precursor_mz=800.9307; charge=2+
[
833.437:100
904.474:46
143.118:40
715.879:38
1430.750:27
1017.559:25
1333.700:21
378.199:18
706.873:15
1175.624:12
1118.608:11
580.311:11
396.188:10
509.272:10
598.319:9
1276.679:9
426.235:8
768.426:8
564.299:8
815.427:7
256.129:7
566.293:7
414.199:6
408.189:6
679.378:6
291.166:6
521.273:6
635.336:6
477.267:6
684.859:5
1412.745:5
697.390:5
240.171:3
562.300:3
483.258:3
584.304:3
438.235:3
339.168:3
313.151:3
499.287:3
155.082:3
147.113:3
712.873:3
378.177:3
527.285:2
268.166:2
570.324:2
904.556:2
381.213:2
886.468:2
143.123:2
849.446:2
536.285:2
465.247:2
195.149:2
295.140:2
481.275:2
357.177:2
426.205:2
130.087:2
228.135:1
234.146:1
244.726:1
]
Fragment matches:
147.113 → y1+ +K
234.146 → y2+ +S
291.166 → y3+ +G
378.199 → y4+ +S
477.267 → y5+ +V
564.299 → y6+ +S
635.336 → y7+ +A
833.437 → y9+ +PT
904.474 → y10+ +A
1017.559 → y11+ +L
1118.608 → y12+ +T
1175.624 → y13+ +G
1276.679 → y14+ +T
1333.700 → y15+ +G
1430.750 → y16+ +P
715.879 → y16++
268.166 → b2+ +[+57.0215]-IP
426.235 → b4+ +GT
483.258 → b5+ +G
584.304 → b6+ +T
697.390 → b7+ +L
768.426 → b8+ +A
130.087 → y1-NH3+
815.427 → y9-H2O+
886.468 → y10-H2O+
1412.745 → y16-H2O+
706.873 → y16-H2O++
465.247 → b5-H2O+
566.293 → b6-H2O+
679.378 → b7-H2O+
143.118 → a1+
240.171 → a2+
155.082 → int. PG
256.129 → int. PGT
313.151 → int. PGTG
357.177 → int. PTAS
414.199 → int. PGTGT
527.285 → int. PGTGTL
Candidates: {"[+57.0215]-IPGTGTLAPTASVSGSK": "85%"}
Molecular formula: C68H117N19O25 | Cleavages seen: 15 of 16 | Stretches of unproven order: P9-T10

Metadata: The sample was obtained from Mus musculus. Digestion: trypsin. Acquired on Q Exactive.